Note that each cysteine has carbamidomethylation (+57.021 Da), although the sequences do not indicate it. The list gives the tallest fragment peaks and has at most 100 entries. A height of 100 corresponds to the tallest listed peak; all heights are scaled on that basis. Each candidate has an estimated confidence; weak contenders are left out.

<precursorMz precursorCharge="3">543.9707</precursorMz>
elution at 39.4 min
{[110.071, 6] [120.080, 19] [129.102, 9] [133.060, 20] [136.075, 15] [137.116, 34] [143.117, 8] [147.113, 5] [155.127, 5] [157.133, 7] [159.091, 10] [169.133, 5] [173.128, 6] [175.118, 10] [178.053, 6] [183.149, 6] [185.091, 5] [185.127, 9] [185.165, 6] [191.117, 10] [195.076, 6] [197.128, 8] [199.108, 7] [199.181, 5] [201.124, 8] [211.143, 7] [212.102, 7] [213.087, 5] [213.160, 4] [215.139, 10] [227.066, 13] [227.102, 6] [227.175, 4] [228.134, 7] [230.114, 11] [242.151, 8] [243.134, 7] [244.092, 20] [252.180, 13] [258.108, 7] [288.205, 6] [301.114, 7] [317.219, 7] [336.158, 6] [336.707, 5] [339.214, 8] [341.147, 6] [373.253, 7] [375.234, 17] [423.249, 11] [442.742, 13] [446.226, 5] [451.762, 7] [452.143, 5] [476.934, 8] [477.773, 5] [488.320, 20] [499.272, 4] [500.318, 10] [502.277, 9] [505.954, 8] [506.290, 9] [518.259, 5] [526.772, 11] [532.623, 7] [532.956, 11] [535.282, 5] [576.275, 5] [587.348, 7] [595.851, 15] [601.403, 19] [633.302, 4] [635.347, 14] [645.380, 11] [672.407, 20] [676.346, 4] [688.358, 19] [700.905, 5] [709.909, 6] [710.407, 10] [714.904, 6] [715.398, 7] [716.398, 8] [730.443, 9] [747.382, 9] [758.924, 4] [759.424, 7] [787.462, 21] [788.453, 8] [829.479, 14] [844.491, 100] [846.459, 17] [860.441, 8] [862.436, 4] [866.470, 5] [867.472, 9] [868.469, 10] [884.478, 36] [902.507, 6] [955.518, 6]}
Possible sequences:
  NPEVGLK(+8)PVWYSPK(+8) (very high)
Modifications: a heavy SILAC label on K7 and a heavy SILAC label on K14 | Theoretical neutral mass: 1628.8897 Da | Mass error: +0.3 ppm | Matched intensity: 25% | Backbone bonds with an ion: 10 of 13 | From protein: Bifunctional glutamate/proline--tRNA ligase (EPRS1, P07814) | Residues: 536-549 | Neutral mass: 1628.890 Da
Identified fragments:
155.127  y1+
252.180  y2+
339.214  y3+
502.277  y4+
688.358  y5+
884.478  y7+
442.742  y7++
595.851  y10++
645.380  y11++
709.909  y12++
505.954  y13+++
212.102  b2+
341.147  b3+
137.116  y1-H2O+
866.470  y7-H2O+
700.905  y12-H2O++
195.076  b2-NH3+
136.075  immonium Y
159.091  immonium W
506.290  y13+++ iso1
710.407  y12++ iso1

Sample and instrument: The sample derives from Homo sapiens. Recorded for this sample: strain: PC-3; material: cells; extract: streptavidin pull-down of APEX-biotinylated proteins; silac mix: light empty-vector APEX control and heavy APEX-G3BP1. Protein digestion was performed with trypsin. Acquisition: HCD on Orbitrap Fusion Lumos.